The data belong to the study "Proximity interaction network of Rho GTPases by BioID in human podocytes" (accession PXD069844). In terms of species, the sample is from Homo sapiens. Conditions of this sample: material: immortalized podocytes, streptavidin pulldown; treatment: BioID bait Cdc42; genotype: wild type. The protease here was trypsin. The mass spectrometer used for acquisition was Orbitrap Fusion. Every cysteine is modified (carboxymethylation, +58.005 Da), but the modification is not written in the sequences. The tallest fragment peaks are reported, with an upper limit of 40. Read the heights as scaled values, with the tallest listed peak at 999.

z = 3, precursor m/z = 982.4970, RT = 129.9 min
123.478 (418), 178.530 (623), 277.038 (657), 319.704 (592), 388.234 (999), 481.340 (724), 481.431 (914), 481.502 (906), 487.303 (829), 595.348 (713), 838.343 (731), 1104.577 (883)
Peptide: IDGPVISESTPIAETIM(+15.99)ASSNESLVVNR - 60%
Assignments: y3 (388.234) | y10 (1104.577) | y4 (487.303) | b6 (595.348)